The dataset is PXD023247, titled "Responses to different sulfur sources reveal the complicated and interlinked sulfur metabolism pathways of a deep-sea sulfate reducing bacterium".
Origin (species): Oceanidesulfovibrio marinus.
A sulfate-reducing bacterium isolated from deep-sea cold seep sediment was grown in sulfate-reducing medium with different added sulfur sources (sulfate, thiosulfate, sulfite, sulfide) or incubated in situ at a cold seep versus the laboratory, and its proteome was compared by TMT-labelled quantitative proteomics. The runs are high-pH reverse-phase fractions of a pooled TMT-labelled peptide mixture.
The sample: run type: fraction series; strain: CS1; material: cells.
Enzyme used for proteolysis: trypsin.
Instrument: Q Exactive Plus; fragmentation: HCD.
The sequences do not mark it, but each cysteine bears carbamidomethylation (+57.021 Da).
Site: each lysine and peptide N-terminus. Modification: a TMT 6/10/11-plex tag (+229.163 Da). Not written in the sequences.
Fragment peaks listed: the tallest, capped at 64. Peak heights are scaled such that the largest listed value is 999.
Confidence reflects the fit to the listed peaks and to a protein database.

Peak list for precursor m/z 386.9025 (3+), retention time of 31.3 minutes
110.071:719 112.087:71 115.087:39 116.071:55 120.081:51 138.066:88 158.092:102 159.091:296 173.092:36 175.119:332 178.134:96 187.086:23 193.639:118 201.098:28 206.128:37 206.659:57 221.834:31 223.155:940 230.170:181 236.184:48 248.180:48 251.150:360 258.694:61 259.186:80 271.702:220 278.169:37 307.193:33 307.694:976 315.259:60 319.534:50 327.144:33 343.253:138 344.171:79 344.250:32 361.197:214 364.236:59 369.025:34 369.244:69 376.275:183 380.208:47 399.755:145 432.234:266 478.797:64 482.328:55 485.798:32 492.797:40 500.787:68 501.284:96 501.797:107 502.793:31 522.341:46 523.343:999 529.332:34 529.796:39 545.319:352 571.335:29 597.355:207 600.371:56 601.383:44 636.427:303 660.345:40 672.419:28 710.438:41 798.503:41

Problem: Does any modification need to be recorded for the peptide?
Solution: Negative.

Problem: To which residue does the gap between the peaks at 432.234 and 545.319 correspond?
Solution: Gap of 113.085 observed, consistent with residue mass 113.084 for leucine or isoleucine (L/I).

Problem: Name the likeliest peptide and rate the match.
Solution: RLDLAWR 99%

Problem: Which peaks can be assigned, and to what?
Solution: 112.087 imm R-NH3, 158.092 y1-NH3, 159.091 imm W, 175.119 y1, 193.639 b1^2, 230.170 cleaved tag, 307.694 b3^2, 344.171 y2-NH3, 361.197 y2, 364.236 b4^2, 399.755 b5^2, 432.234 y3, 482.328 b2-NH3, 492.797 b6^2, 545.319 y4, 597.355 b3-NH3, 660.345 y5, 710.438 b4-NH3, 798.503 b5

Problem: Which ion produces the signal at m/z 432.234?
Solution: m/z 432.234 = y3; the last 3 residues (AWR), charge 1+.

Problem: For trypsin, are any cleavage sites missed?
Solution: 1 found, after R1.

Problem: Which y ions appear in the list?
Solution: y1, y2, y3, y4 and y5.